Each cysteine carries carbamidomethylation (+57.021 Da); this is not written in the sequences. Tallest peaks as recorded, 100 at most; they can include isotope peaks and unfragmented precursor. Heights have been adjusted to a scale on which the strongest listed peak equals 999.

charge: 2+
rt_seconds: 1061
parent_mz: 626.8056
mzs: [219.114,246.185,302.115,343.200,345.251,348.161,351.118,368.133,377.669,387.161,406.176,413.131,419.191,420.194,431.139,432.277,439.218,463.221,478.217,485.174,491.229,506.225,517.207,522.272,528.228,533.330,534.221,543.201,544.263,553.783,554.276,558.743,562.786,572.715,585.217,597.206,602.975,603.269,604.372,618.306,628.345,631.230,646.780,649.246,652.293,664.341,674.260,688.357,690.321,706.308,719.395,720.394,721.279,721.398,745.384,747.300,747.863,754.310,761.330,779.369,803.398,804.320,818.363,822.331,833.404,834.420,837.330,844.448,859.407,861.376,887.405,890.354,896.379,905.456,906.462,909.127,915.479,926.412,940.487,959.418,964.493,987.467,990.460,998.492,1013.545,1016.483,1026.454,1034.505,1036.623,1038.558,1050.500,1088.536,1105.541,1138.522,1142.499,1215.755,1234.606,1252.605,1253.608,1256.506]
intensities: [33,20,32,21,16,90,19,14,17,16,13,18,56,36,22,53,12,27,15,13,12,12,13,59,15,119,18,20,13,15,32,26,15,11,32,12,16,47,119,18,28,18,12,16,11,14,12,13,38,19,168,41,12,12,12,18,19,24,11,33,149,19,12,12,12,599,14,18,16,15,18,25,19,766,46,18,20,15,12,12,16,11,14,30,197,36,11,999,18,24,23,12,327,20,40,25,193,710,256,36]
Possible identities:
- FAEADDATSVVK 99%
PTMs: none
Calculated monoisotopic mass: 1251.5983 Da
Precursor mass error: -1.3 ppm
Cleavages seen: 10 of 11
Fragment annotation: 246.19: y2, 345.25: y3, 432.28: y4, 533.33: y5, 604.37: y6, 719.40: y7, 834.42: y8, 905.46: y9, 1034.51: y10, 1105.54: y11, 219.11: b2, 348.16: b3, 419.19: b4, 534.22: b5, 649.25: b6, 1016.48: y10-H2O, 544.26: y11-H2O²⁺, 631.23: b6-H2O, 890.35: b9-H2O, 506.23: a5, 618.31: prec-NH3²⁺, 1252.61: prec, 431.14: internal EADD, 720.39: y7+i, 721.40: y7+2i, 906.46: y9+i, 1253.61: prec+i

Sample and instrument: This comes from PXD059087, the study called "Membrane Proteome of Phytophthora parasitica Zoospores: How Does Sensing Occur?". Organism: Phytophthora nicotianae. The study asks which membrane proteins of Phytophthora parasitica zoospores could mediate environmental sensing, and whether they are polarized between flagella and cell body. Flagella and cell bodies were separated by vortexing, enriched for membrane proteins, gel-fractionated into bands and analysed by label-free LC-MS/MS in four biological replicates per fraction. The sample: material: zoospore cell body membrane fraction; time: zoospore stage; medium: V8 liquid medium, then 2% water agar for 7 days, zoospores released in water; extract: membrane-enriched (Mem-PER), SDS-PAGE gel band in-gel tryptic digest. The peptides come from proteins digested with trypsin. Recorded on timsTOF Pro.